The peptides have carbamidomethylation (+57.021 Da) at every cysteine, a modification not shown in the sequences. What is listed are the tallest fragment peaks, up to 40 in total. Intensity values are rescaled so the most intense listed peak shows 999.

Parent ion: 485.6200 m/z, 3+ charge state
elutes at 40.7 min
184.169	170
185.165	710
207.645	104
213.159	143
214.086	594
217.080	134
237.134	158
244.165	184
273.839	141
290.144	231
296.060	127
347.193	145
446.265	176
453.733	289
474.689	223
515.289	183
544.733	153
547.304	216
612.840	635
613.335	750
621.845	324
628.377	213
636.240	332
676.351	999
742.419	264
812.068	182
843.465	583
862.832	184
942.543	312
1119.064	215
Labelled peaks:
  244.165 y_2
  515.289 y_4
  628.377 y_5
  742.419 y_6
  843.465 y_7
  942.543 y_8
  621.845 y_11 2+
  213.159 b_2
  612.840 y_11-H2O 2+
  613.335 y_11-NH3 2+
  185.165 a_2
Peptide call: LVQTAVTNIDRPK
Chance of being right: 90%
Lower-ranked matches: none
Modifications: none
Chemical formula: C63H111N19O20
Calculated monoisotopic mass: 1453.8253 Da
Mass error: +8.9 ppm
Protein: Fibronectin (FN1, P02751)
Protein positions: 1715-1727
Taxon: Homo sapiens
Observed mass: 1453.838 Da

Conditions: The sample was taken from Homo sapiens. Microvesicles isolated from pooled cerebrospinal fluid; proteins separated by SDS-PAGE, gel lanes cut into bands and digested; LC-MS/MS on Q Exactive instruments. Experimental condition: material: cerebrospinal fluid microvesicles. Ions fragmented via HCD.